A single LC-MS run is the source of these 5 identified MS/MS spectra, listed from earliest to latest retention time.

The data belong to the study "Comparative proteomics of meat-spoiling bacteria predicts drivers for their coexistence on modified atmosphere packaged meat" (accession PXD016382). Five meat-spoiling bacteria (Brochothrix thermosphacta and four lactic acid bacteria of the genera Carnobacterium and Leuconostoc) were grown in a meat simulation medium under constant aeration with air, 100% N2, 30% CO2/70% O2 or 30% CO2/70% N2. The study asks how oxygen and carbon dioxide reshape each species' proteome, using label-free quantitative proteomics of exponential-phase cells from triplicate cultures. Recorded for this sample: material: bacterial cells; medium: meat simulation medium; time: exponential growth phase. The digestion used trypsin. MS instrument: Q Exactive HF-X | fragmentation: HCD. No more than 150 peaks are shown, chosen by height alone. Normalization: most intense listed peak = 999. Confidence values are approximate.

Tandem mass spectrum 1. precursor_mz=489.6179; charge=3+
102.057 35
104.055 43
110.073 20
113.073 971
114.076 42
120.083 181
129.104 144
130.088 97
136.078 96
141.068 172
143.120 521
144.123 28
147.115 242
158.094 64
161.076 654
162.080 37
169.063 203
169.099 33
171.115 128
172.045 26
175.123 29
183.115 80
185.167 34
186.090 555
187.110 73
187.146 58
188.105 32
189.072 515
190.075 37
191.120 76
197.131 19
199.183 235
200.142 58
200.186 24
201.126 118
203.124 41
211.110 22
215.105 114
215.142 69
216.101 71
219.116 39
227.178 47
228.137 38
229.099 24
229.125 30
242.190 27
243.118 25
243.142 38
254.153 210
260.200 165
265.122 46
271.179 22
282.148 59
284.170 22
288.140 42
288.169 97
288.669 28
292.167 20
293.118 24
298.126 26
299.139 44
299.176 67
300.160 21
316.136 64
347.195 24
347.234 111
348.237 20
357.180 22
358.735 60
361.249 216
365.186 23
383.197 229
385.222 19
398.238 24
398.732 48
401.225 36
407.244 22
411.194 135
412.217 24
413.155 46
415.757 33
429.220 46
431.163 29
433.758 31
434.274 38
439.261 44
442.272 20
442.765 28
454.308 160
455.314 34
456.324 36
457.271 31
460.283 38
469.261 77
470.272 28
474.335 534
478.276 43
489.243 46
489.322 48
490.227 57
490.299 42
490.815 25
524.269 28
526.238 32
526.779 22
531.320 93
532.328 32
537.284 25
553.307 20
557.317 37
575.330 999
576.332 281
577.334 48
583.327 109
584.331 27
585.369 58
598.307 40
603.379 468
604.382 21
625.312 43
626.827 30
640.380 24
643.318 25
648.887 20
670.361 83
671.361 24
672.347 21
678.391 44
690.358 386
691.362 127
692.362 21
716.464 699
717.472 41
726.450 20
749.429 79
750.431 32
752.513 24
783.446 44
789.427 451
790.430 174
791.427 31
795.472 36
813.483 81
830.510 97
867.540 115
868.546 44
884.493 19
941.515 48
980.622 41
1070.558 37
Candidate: LIGIEGTLSPTTHK (prob. 90%)
Explained peaks:
y1	147.115
y3	385.222
y5	583.327
y5++	292.167
y6	670.361
y7	783.446
y8	884.493
y9	941.515
y10	1070.558
b2	227.178
y1-H2O	129.104
y1-NH3	130.088
y10-H2O++	526.779
a2	199.183
immonium E	102.057
immonium H	110.073
a2 M+1	200.186
y5 M+1	584.331
y6 M+1	671.361
Probably co-isolated: GMVDPMSIK [z=2] - b2 189.072, y2 260.200, b3 288.140, y3 347.234, y4 478.276, y5 575.330, y6 690.358, y7 789.427

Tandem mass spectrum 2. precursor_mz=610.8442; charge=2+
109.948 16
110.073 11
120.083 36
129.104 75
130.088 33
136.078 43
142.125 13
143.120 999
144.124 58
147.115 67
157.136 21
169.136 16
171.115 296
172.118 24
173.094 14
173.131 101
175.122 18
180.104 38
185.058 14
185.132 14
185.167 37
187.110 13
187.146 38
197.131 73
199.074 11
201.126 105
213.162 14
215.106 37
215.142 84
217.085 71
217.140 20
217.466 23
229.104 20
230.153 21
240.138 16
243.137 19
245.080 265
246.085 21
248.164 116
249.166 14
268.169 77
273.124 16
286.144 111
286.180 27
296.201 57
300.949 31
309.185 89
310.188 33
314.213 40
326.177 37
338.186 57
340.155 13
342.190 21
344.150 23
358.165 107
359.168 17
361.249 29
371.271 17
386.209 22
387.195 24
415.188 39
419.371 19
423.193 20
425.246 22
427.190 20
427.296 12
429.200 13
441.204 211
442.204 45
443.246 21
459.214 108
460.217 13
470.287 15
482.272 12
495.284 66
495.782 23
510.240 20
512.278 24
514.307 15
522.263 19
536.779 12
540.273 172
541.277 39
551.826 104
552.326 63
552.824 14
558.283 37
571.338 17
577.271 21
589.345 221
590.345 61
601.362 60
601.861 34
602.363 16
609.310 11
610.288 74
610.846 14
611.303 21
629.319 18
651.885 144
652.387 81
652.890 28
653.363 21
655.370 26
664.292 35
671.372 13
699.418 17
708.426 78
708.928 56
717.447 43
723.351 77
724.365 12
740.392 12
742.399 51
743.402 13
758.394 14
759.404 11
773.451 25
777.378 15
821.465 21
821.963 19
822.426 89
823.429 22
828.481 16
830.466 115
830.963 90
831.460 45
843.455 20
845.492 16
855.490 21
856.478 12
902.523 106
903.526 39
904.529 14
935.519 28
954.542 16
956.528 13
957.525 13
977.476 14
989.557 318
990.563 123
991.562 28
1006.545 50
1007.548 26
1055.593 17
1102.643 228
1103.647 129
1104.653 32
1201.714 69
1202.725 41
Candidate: LTAIVNVGDYR (prob. 90%)
Explained peaks:
y1	175.122
y2	338.186
y4	510.240
y6	723.351
y7	822.426
y9	1006.545
b2	215.142
b3	286.180
b2-H2O	197.131
b3-H2O	268.169
a2	187.146
p++	610.846
immonium Y	136.078
y7 M+1	823.429
y9 M+1	1007.548
Probably co-isolated: AVDELTVISGQKPMITK [z=3] - y1 147.115, b2 171.115, y2 248.164, b3 286.144, y3 361.249, b4 415.188, y5 589.345, b6 629.319, y6 717.447, y8 902.523, y9 989.557, y10 1102.643, y11 1201.714

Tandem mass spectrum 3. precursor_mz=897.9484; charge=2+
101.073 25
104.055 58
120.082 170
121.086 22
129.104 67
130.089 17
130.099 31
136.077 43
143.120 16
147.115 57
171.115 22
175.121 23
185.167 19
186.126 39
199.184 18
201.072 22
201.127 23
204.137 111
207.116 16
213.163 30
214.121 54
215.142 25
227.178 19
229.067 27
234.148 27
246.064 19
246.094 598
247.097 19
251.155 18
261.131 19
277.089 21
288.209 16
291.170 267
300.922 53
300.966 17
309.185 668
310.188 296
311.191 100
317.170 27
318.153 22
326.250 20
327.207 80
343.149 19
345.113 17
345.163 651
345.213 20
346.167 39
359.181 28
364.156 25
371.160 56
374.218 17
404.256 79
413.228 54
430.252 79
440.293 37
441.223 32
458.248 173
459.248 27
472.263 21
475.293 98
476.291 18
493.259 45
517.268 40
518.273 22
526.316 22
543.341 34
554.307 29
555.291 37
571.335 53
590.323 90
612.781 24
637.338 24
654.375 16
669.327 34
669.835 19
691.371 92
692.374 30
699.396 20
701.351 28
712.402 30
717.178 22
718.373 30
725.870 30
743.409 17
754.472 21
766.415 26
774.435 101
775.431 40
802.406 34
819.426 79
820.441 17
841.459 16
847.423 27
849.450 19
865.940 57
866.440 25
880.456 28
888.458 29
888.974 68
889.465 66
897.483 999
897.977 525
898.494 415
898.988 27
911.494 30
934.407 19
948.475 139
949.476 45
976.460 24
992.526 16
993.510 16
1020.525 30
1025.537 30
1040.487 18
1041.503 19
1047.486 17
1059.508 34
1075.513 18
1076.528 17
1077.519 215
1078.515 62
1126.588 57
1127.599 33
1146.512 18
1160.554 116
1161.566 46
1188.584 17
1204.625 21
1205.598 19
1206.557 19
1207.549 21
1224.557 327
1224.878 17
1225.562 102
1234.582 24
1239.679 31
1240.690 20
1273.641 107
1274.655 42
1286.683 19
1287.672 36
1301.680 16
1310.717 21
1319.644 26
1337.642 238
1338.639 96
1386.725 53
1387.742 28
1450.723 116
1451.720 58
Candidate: MNVLLM[Oxidation]EEQTDALSGK (prob. 99%)
Explained peaks:
y1	147.115
y2	204.137
y3	291.170
y4	404.256
y5	475.293
y6	590.323
y7	691.371
y8	819.426
y9	948.475
y10	1077.519
y11	1224.557
y11++	612.781
y12	1337.642
y12++	669.327
y13	1450.723
y13++	725.870
b2	246.094
b3	345.163
b4	458.248
b5	571.335
b6	718.373
b7	847.423
b8	976.460
y1-H2O	129.104
y1-NH3	130.089
y2-H2O	186.126
y8-NH3	802.406
y10-H2O	1059.508
y11-CH4SO	1160.554
y12-CH4SO	1273.641
y13-CH4SO	1386.725
b2-NH3	229.067
b4-NH3	441.223
b5-NH3	554.307
b6-CH4SO	654.375
b6-NH3	701.351
a3	317.170
a4	430.252
a5	543.341
int(VL-CO)	185.167
int(LL-CO)	199.184
int(LS)	201.127
int(VL)	213.163
int(NV)	214.121
int(LL)	227.178
int(LM[Oxidation])	261.131
int(M[Oxidation]E)	277.089
int(VLL)	326.250
int(NVL)	327.207
int(LLM[Oxidation])	374.218
int(NVLL)	440.293
immonium Q	101.073
immonium M	104.055
b2 M+1	247.097
b3 M+1	346.167
b4 M+1	459.248
y7 M+1	692.374
y9 M+1	949.476
y10 M+1	1078.515
y11-CH4SO M+1	1161.566
y11 M+1	1225.562
y12 M+1	1338.639
y13 M+1	1451.720

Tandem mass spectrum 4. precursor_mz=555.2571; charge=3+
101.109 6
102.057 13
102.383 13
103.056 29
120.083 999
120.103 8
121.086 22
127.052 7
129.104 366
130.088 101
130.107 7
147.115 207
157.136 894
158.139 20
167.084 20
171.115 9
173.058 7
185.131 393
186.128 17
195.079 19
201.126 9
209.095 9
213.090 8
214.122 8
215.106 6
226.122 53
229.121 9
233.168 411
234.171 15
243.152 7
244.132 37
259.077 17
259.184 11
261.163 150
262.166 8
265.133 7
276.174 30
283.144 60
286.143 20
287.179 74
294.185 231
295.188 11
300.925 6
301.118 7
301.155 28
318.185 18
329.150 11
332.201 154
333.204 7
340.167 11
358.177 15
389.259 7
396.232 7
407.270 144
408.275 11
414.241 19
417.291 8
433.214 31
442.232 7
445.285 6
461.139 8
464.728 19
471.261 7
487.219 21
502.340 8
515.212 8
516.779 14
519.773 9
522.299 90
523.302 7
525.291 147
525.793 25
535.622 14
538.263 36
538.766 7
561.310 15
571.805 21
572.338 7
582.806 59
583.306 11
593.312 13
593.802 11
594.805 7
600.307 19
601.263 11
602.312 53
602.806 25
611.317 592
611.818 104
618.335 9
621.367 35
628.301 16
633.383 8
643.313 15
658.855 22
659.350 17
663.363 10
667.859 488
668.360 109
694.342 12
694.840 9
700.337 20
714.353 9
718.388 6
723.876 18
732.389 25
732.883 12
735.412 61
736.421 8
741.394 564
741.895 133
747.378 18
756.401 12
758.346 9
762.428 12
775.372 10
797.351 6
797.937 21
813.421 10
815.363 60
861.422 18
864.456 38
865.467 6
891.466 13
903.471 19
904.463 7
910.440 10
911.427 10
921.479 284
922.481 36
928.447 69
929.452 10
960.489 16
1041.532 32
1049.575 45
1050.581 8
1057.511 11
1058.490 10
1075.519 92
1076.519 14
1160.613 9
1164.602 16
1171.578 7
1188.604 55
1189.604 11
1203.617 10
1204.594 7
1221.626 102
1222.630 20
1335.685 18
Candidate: EM[Oxidation]SDFFEEMLNKK (prob. 85%); else another sequence or form (prob. 15%)
Explained peaks:
y1	147.115
y3	389.259
y4	502.340
y5	633.383
y6	762.428
y7	891.466
y8++	519.773
y9++	593.312
y11++	694.342
y1-H2O	129.104
y1-NH3	130.088
b2-CH4SO	213.090
b2-H2O	259.077
b4-H2O	461.139
a1	102.057
immonium K	101.109
immonium F	120.083
immonium F M+1	121.086
y1-H2O M+1	130.107
y11++ M+1	694.840
Probably co-isolated: ALFLGDKGENVDLFK [z=3] - b2 185.131, y2 294.185, b3 332.201, y3 407.270, b4 445.285, y4 522.299, y5 621.367, y6 735.412, y7 864.456, y8 921.479, y9 1049.575, y10 1164.602, y11 1221.626

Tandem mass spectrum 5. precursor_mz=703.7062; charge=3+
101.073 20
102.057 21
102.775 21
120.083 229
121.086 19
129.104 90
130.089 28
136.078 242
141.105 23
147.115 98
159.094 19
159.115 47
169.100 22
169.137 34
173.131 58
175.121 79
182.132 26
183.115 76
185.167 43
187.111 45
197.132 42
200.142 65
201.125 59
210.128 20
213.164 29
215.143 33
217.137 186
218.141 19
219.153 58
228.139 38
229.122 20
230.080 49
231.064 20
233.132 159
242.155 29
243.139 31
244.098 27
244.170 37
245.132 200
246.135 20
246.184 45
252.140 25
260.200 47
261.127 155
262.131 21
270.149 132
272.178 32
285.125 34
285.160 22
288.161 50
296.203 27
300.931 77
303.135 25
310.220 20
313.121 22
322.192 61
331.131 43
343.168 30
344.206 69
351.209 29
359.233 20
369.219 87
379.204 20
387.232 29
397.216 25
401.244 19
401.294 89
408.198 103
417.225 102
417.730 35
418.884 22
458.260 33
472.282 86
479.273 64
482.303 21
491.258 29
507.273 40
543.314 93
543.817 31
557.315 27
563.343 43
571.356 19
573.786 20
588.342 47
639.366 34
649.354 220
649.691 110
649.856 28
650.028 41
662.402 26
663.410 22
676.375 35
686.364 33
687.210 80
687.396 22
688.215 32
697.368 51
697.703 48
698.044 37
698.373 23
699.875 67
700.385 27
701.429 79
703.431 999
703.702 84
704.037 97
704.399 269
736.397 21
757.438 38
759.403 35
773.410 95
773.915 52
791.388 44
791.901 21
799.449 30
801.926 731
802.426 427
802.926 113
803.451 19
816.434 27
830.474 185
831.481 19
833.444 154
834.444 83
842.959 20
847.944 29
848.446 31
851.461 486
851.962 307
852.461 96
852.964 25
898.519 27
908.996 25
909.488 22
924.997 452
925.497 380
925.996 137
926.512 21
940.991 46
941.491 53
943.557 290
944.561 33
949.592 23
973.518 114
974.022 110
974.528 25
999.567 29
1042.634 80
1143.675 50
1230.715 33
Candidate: YPFVGFTPDREIGNDLIR (prob. 99%)
Explained peaks:
y1	175.121
y3	401.294
y9++	543.314
y11++	649.354
y12++	699.875
y13++	773.410
y14++	801.926
y15++	851.461
y16++	924.997
y17++	973.518
b2	261.127
b3	408.198
b4	507.273
a2	233.132
a4	479.273
p+++	703.702
int(DL-CO)	201.125
int(EI-CO)	215.143
int(PF-CO)	217.137
int(DL)	229.122
int(ND)	230.080
int(EI)	243.139
int(PF)	245.132
int(IGN)	285.160
int(NDL)	343.168
immonium E	102.057
immonium F	120.083
immonium Y	136.078
immonium F M+1	121.086
int(PF-CO) M+1	218.141
int(PF) M+1	246.135
b2 M+1	262.131
y9++ M+1	543.817
y11++ M+1	649.856
p+++ M+1	704.037
y13++ M+1	773.915
y14++ M+1	802.426
y14++ M+2	802.926
y15++ M+1	851.962
y15++ M+2	852.461
y15++ M+3	852.964
y16++ M+1	925.497
y16++ M+2	925.996
y17++ M+1	974.022
y17++ M+2	974.528